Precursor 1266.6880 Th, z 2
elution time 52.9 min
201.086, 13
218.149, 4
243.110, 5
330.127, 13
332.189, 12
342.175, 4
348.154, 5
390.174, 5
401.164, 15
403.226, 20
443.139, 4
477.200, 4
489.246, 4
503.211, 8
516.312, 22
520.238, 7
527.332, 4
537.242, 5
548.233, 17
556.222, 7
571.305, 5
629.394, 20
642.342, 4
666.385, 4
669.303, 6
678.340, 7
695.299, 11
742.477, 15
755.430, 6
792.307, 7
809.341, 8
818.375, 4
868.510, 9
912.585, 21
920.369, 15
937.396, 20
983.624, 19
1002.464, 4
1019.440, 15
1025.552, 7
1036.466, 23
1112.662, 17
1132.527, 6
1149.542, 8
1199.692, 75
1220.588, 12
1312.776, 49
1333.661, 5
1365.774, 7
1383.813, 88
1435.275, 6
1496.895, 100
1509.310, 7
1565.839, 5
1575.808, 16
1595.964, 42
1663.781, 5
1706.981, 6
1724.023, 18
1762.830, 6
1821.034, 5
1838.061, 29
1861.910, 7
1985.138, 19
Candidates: {"AEEAFFNQVIALSEAGLLLLANAK": "99%"}
Modified residues: none
Elemental formula: C116H186N28O35
Calculated monoisotopic mass: 2531.3635 Da
Mass error: -0.8 ppm
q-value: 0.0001
Precursor neutral mass: 2531.361 Da
Explained peaks:
201.086: b2
218.149: y2
243.110: internal NQ
330.127: b3
332.189: y3
342.175: internal NQV
348.154: internal EAF
390.174: internal FNQ
401.164: b4
403.226: y4
489.246: internal FNQV
516.312: y5
520.238: a5
537.242: internal FFNQ
548.233: b5
629.394: y6
695.299: b6
742.477: y7
792.307: b7-NH3
809.341: b7
912.585: y9
920.369: b8-NH3
937.396: b8
983.624: y10
1019.440: b9-NH3
1036.466: b9
1112.662: y11
1132.527: b10-NH3
1149.542: b10
1199.692: y12
1220.588: b11
1312.776: y13
1333.661: b12
1383.813: y14
1496.895: y15
1595.964: y16
1706.981: y17-NH3
1724.023: y17
1821.034: y18-NH3
1838.061: y18
1985.138: y19

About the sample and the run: The analysed material came from Arabidopsis thaliana. PSB-D Arabidopsis cell suspension cultures expressing AtEH1-linker-TurboID; biotinylated proteins streptavidin-enriched and digested; LC-MS/MS on Q Exactive; Mascot search; enrichment scored against unrelated-bait TurboID datasets. Conditions of this sample: strain: PSB-D; material: cell suspension culture. Enzymatic digestion was performed using trypsin. The mass spectrometer used for acquisition was Q Exactive.